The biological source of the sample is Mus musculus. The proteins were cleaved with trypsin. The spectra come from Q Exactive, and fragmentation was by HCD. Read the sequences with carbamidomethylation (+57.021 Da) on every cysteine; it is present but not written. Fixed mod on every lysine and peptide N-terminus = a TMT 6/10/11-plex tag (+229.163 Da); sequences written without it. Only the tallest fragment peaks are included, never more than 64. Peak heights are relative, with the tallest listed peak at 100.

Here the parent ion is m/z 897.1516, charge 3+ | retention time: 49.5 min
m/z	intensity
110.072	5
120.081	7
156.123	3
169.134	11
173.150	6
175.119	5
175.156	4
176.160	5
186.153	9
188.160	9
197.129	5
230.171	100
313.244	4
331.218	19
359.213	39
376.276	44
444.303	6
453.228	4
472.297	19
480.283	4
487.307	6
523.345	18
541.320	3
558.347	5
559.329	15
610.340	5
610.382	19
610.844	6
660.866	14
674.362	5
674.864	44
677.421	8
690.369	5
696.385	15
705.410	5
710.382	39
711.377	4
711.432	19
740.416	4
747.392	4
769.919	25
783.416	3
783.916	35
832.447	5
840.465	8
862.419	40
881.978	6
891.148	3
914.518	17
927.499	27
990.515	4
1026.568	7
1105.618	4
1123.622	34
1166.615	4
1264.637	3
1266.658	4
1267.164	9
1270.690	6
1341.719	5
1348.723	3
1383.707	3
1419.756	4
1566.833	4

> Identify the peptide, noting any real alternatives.
ELSMGDKEAFPVSETSFK (confident, 99%)

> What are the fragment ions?
376.276 y(1), 523.345 y(2), 610.382 y(3), 840.465 y(5), 927.499 y(6), 1026.568 y(7), 1123.622 y(8), 1270.690 y(9), 1341.719 y(10), 914.518 y(12)++, 359.213 b(1), 472.297 b(2), 559.329 b(3), 690.369 b(4), 747.392 b(5), 862.419 b(6), 610.340 b(7)++, 1348.723 b(8), 674.864 b(8)++, 1419.756 b(9), 710.382 b(9)++, 1566.833 b(10), 783.916 b(10)++, 832.447 b(11)++, 881.978 b(12)++, 1105.618 y(8)-H2O, 541.320 b(3)-H2O, 331.218 a(1), 444.303 a(2), 891.148 p-H2O+++, 169.134 internal-PV-CO, 197.129 internal-PV, 487.307 internal-KE, 558.347 internal-KEA, 705.410 internal-KEAF, 120.081 F immonium, 230.171 cleaved tag, 610.844 b(7)++ M+1

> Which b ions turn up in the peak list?
b1, b2, b3, b4, b5, b6, b7, b8, b9, b10, b11 and b12.

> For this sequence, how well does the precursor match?
Against the calculated m/z of 897.1502, the error is +1.5 ppm.

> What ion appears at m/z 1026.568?
The ion y(7) accounts for m/z 1026.568: the last 7 residues (VSETSFK), charge 1+.

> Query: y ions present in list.
y1, y2, y3, y5, y6, y7, y8, y9, y10 and y12.